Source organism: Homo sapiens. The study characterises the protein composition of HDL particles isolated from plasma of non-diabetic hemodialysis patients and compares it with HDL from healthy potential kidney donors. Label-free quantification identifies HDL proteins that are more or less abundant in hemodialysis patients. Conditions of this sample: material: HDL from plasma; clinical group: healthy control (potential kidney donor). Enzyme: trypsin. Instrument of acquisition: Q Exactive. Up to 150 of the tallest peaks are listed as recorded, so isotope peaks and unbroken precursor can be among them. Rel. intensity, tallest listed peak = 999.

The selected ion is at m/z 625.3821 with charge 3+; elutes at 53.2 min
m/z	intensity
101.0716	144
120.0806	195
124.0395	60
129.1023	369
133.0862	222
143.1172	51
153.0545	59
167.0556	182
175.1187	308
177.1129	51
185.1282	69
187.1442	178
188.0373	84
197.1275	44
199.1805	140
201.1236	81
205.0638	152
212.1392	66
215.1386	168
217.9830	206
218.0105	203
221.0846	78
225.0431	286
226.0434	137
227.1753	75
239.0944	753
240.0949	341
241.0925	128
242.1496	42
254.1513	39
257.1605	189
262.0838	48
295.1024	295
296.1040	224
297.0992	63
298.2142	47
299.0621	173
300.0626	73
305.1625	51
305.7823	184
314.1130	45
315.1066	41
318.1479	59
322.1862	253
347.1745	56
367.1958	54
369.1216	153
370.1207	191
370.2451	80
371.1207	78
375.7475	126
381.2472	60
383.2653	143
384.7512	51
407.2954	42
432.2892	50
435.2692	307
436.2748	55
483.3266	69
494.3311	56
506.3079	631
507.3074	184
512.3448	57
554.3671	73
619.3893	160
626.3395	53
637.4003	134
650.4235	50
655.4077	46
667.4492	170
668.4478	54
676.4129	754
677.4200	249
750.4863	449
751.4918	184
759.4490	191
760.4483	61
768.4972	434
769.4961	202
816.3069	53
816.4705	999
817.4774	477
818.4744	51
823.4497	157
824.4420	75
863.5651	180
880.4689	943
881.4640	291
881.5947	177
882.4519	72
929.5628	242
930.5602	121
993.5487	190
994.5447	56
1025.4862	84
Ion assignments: 816.4705 is y(8)-64, 880.4689 is y(8), 676.4129 is y(6), 506.3079 is y(4), 817.4774 is y(8)-64+i, 750.4863 is b(7)-18, 768.4972 is b(7), 175.1187 is y(1), 435.2692 is y(3), 322.1862 is y(2), 677.4200 is y(6)+i, 769.4961 is b(7)+i, 120.0806 is b(2)-18^2, 759.4490 is y(7)-64, 993.5487 is y(9), 257.1605 is b(2), 507.3074 is y(4)+i, 751.4918 is b(7)-18+i, 863.5651 is b(8)-18, 187.1442 is LT-28 internal, 667.4492 is b(6), 215.1386 is LT internal, 619.3893 is y(5), 823.4497 is y(7), 205.0638 is GM[Oxidation] internal, 101.0716 is a(1), 199.1805 is LI-28 internal, 375.7475 is b(7)-18^2, 370.2451 is b(3), 227.1753 is LI internal, 554.3671 is b(5), 185.1282 is IA internal, 483.3266 is b(4), 760.4483 is y(7)-64+i, 318.1479 is LGM[Oxidation] internal, 994.5447 is y(9)+i, 436.2748 is y(3)+i, 668.4478 is b(6)+i, 384.7512 is b(7)^2, 818.4744 is y(8)-64+2i, 177.1129 is b(3)-17^2, 305.1625 is y(2)-17, 650.4235 is b(6)-17, 432.2892 is b(8)-18^2, 262.0838 is GM[Oxidation]G internal, 298.2142 is LIA internal, 197.1275 is LT-18 internal, 242.1496 is GLA internal
Rank 1: [Carbamidomethyl]-AKLIALTLLGM[Oxidation]GLALFR [50%] or AK[Carbamidomethyl]LIALTLLGM[Oxidation]GLALFR [20%]
These differ only in where the modification sits.